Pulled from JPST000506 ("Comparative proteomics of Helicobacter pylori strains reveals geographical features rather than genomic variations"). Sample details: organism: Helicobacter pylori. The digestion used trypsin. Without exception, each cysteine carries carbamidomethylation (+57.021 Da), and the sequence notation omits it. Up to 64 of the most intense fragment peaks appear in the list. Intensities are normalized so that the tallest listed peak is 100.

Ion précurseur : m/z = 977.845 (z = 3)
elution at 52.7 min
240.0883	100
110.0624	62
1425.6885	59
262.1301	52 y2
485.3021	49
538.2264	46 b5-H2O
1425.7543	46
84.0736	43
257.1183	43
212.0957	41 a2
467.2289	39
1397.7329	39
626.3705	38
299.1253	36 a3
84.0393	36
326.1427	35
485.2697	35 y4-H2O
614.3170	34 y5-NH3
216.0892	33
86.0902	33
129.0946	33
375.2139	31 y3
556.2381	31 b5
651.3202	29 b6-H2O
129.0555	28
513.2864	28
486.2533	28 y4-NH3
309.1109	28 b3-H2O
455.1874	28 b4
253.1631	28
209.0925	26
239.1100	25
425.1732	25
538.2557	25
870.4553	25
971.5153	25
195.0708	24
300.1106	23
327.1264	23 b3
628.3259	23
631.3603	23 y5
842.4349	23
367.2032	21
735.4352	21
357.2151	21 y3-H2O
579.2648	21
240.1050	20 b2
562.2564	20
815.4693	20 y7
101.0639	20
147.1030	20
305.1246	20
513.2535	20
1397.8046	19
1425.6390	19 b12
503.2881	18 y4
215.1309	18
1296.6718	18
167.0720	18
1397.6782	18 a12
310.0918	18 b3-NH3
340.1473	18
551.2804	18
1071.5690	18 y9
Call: (pyro)-QQSQTLEDLRNEIHANQQAIQQLDK
Posterior probability: 0.90
Modifications: cyclisation to pyroglutamate on the N-terminus; Chemical formula: C122H199N39O45; Theoretical neutral mass: 2930.4482 Da; Intensity explained: 32%